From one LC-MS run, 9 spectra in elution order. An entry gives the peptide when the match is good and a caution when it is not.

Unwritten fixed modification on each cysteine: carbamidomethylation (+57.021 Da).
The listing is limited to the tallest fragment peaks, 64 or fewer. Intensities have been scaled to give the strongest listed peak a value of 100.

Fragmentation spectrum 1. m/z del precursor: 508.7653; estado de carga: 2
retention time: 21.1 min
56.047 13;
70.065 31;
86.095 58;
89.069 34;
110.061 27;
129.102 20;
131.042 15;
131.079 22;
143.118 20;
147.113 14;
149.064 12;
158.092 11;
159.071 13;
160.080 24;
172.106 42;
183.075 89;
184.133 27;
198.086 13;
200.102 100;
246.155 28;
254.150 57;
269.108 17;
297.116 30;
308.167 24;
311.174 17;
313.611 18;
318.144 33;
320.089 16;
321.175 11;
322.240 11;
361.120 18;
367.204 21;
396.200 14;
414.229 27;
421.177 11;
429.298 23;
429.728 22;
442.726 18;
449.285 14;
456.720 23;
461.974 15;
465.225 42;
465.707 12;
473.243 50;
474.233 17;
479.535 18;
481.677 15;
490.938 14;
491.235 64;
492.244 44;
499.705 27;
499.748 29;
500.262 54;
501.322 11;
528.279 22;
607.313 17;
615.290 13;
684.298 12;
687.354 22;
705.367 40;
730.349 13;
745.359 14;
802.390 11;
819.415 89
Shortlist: {"ASLGHMVSSK": "secure"}
Source protein: Proteasome subunit beta (psmB, I3R519)
Taxon: Haloferax mediterranei
Peaks accounted for:
- imm. L/I, 86.095
- y1-H2O, 129.102
- y1, 147.113
- b3-H2O, 254.150
- b4-H2O, 311.174
- y3, 321.175
- y8(2+), 429.728
- y9(2+), 473.243
- prec-H2O(2+), 499.748
- y7, 745.359

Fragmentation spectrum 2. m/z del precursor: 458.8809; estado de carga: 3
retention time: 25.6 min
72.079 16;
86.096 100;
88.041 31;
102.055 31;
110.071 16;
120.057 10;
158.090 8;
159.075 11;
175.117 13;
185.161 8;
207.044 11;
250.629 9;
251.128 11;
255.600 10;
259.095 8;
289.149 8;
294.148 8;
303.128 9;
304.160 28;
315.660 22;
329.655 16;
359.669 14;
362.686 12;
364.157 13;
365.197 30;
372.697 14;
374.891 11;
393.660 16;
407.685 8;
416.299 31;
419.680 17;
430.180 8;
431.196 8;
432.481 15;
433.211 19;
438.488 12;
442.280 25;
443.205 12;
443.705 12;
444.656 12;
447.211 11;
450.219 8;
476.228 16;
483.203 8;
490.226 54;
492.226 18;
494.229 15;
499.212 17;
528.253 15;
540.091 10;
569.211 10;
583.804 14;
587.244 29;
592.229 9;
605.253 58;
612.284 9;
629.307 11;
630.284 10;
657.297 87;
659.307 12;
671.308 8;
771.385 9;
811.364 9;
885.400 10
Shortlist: {"VGHAYELDGEER": "secure"}
Source protein: Adenylosuccinate synthetase (purA, I3R3P6)
Taxon: Haloferax mediterranei
Peaks accounted for:
- imm. V, 72.079
- imm. L/I, 86.096
- imm. E, 102.055
- imm. H, 110.071
- y1-NH3, 158.090
- y1, 175.117
- y5(2+), 303.128
- y2, 304.160
- y6(2+), 359.669
- b4, 365.197
- y3, 433.211
- b8(2+), 443.205
- b8(2+) 13C, 443.705
- y4, 490.226
- b5, 528.253
- y5-H2O, 587.244
- y5, 605.253
- b6, 657.297
- b8, 885.400

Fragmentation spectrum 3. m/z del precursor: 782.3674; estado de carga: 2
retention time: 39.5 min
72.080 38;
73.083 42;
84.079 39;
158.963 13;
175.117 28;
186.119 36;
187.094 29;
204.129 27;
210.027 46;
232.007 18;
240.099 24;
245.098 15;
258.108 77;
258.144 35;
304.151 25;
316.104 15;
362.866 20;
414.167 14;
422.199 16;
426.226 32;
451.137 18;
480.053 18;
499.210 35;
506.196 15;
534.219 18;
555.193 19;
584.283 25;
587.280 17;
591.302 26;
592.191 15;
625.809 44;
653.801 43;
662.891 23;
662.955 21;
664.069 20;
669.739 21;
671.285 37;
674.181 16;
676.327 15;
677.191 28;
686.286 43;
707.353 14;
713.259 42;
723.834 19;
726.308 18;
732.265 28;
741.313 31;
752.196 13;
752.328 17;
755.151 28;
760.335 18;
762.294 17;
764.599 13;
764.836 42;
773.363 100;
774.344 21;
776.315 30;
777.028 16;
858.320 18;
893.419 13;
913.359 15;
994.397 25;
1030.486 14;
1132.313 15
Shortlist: {"EQFEHADAITMSGK": "probable"}
Source protein: Tryptophanase (tnaA, I3R0J3)
Taxon: Haloferax mediterranei
Peaks accounted for:
- imm. K-NH3, 84.079
- y2, 204.129
- b2-H2O, 240.099
- b2, 258.108
- y4, 422.199
- b4, 534.219
- y12(2+), 653.801
- b5, 671.285
- prec-H2O(2+), 773.363
- y9, 893.419
- y10, 1030.486

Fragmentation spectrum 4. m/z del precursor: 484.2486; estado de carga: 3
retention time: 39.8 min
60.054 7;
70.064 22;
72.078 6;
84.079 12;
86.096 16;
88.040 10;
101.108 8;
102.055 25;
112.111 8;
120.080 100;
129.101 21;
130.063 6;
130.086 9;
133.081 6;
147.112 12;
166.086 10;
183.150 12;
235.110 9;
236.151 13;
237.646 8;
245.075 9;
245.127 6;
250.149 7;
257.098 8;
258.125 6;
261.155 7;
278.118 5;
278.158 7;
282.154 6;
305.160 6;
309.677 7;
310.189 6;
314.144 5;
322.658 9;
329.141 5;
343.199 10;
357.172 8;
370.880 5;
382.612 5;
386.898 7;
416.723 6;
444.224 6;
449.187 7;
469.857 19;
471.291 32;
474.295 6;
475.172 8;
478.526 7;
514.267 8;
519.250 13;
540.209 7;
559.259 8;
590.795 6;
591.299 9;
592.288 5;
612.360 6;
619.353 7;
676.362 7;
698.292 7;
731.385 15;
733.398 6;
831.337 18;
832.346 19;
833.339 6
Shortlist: {"ARSEFEGAEVIDK": "probable"}
Source protein: Electron transfer flavoprotein (fixC, I3R4M1)
Taxon: Haloferax mediterranei
Peaks accounted for:
- imm. V, 72.078
- imm. L/I, 86.096
- imm. D, 88.040
- imm. K, 101.108
- imm. E, 102.055
- imm. F, 120.080
- y1-H2O, 129.101
- y1-NH3, 130.086
- y1, 147.112
- y4(2+), 237.646
- b4, 444.224
- y4, 474.295
- b5, 591.299
- y7, 731.385

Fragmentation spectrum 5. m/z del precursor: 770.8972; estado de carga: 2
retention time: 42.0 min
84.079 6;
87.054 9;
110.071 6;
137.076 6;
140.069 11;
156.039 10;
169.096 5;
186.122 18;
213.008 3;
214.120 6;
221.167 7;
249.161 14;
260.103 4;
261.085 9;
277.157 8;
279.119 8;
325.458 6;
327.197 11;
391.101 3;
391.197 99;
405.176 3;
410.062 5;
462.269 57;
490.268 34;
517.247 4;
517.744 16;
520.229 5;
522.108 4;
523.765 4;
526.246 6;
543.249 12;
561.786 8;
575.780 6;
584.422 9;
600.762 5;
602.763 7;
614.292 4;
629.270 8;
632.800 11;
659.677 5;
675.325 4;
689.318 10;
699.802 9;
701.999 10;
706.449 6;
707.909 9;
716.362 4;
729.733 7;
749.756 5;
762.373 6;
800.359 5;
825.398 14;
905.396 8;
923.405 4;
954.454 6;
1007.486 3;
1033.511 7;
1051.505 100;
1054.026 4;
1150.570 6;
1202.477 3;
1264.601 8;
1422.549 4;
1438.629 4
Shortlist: {"LYNVPEPVEHTDK": "probable"}
Source protein: NADH dehydrogenase, subunit L (Ubiquinone) (nuoL, I3R392)
Taxon: Haloferax mediterranei
Peaks accounted for:
- imm. N, 87.054
- imm. H, 110.071
- internal NV-CO, 186.122
- internal NV, 214.120
- a2, 249.161
- b2, 277.157
- b3, 391.197
- a4, 462.269
- b4, 490.268
- y9-H2O(2+), 517.247
- y9-NH3(2+), 517.744
- y9(2+), 526.246
- y10(2+), 575.780
- y11(2+), 632.800
- b12-NH3(2+), 689.318
- b6, 716.362
- prec-NH3(2+), 762.373
- y7, 825.398
- y8, 954.454
- y9-H2O, 1033.511
- y9, 1051.505
- y10, 1150.570
- y11, 1264.601

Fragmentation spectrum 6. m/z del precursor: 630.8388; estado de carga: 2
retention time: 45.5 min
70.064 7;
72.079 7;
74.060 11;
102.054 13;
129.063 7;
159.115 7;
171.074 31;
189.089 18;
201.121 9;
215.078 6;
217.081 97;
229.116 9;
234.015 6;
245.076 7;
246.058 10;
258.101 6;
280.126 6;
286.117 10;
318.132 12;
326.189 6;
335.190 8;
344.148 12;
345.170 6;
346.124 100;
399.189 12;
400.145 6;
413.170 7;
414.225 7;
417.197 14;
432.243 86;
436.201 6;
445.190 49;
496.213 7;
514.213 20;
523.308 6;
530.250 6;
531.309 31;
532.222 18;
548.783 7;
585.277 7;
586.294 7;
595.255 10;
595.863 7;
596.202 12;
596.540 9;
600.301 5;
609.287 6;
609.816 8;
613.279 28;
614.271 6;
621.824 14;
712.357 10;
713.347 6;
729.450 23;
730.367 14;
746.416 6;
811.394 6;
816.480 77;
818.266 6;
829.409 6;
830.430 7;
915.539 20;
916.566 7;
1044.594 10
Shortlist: {"TDEVSVVVPTSK": "secure"}
Source protein: NADH dehydrogenase, subunit CD (Ubiquinone) (nuoCD, I3R386)
Taxon: Haloferax mediterranei
Peaks accounted for:
- imm. P, 70.064
- imm. V, 72.079
- a1, 74.060
- imm. E, 102.054
- a2, 189.089
- internal EV-CO, 201.121
- b2, 217.081
- internal EV, 229.116
- internal DE, 245.076
- a3, 318.132
- y3, 335.190
- b3, 346.124
- a4, 417.197
- y4, 432.243
- b4, 445.190
- b5-H2O, 514.213
- y5, 531.309
- b5, 532.222
- b6-H2O, 613.279
- prec-H2O(2+), 621.824
- b7-H2O, 712.357
- y7, 729.450
- b7, 730.367
- y8, 816.480
- y9, 915.539
- y10, 1044.594

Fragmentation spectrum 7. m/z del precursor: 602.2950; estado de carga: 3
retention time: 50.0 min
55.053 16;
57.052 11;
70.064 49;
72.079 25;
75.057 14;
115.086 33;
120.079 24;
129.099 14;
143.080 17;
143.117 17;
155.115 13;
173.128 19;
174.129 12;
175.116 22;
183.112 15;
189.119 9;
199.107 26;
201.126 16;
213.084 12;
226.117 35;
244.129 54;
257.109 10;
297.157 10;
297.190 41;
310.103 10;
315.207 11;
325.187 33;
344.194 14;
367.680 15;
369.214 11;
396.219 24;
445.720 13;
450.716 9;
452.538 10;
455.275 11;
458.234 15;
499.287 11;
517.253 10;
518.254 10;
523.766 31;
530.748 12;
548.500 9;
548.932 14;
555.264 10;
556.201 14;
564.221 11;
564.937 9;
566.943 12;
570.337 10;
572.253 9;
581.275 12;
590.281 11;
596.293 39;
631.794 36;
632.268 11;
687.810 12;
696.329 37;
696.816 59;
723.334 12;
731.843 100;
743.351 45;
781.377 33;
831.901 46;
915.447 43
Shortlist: unknown

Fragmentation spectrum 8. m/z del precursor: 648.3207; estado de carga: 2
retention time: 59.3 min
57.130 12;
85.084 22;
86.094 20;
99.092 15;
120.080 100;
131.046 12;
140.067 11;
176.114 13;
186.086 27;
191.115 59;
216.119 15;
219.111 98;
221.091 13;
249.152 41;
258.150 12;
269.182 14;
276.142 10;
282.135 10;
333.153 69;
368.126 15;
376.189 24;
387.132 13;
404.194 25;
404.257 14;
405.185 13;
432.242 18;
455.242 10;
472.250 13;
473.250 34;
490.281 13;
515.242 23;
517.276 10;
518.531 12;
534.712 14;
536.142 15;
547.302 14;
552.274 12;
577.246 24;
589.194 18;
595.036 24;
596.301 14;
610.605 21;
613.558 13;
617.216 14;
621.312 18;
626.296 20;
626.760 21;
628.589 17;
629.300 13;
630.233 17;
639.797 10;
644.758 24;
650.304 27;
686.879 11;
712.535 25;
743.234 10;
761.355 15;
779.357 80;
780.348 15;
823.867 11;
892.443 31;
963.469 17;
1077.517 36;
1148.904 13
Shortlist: {"FANALESMGVEK": "probable"}
Source protein: AMP-dependent synthetase (acs, I3R3Z5)
Taxon: Haloferax mediterranei
Peaks accounted for:
- imm. L/I, 86.094
- imm. F, 120.080
- internal AN, 186.086
- a2, 191.115
- b2, 219.111
- b3, 333.153
- b4, 404.194
- y4, 432.242
- b5, 517.276
- prec-NH3(2+), 639.797
- y6, 650.304
- y7-H2O, 761.355
- y7, 779.357
- y8, 892.443
- y9, 963.469
- y10, 1077.517

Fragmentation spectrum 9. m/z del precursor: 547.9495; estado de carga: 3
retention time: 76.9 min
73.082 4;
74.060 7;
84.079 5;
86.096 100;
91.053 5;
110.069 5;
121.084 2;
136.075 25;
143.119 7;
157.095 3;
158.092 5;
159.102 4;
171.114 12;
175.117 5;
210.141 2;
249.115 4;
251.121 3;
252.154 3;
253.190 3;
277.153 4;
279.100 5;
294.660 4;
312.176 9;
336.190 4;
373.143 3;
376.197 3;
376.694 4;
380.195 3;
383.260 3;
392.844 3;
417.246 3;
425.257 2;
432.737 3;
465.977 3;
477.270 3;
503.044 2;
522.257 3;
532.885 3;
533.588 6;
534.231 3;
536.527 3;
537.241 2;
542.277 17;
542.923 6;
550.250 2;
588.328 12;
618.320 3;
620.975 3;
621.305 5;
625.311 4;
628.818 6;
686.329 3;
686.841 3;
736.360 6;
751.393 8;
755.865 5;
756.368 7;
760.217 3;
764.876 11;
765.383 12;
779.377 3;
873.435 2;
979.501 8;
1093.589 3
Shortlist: {"LGTDYLDLYYIHR": "secure"}
Source protein: Aldo/keto reductase (HFX_1006, I3R3B4)
Taxon: Haloferax mediterranei
Peaks accounted for:
- imm. T, 74.060
- imm. L/I, 86.096
- imm. H, 110.069
- imm. Y, 136.075
- a2, 143.119
- y1-NH3, 158.092
- b2, 171.114
- y1, 175.117
- internal YL, 277.153
- internal DY, 279.100
- y2, 312.176
- y5(2+), 376.197
- y3, 425.257
- y6(2+), 432.737
- a5, 522.257
- prec-NH3(3+), 542.277
- b5, 550.250
- y4, 588.328
- y11(2+), 736.360
- y5, 751.393
- y12-H2O(2+), 755.865
- y12-NH3(2+), 756.368
- y12(2+), 764.876
- y12(2+) 13C, 765.383
- b8-H2O, 873.435
- y7, 979.501

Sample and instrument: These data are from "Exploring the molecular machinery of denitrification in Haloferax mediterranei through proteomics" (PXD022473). Taxon: Haloferax mediterranei ATCC 33500. Cleavage enzyme: trypsin. The experiment used CID for fragmentation.